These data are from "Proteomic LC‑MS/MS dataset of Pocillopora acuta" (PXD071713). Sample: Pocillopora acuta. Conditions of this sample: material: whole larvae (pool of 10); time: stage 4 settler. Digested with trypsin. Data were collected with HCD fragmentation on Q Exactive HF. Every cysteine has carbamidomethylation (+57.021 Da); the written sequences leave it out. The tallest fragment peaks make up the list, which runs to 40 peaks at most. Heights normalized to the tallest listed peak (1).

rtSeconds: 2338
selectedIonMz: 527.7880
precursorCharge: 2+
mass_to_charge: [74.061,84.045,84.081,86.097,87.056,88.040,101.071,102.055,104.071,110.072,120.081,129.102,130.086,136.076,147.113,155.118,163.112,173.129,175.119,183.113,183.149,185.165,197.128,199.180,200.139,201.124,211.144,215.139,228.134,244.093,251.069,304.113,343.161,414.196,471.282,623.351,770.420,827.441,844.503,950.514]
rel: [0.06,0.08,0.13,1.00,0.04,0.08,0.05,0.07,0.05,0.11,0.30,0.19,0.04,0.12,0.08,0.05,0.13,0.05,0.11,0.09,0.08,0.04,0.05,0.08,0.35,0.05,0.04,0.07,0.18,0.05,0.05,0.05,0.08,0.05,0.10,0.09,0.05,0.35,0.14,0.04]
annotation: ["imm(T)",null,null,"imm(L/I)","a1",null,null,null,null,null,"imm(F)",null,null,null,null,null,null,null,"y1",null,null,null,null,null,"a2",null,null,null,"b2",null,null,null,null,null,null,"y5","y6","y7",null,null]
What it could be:
- NLGFSTFLR (almost certain, 99%)
Formula: C49H75N13O13
Calculated monoisotopic mass: 1053.5607 Da
Bonds covered: 4 of 8
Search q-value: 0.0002
Order taken from the database: N1-L2, S5-L8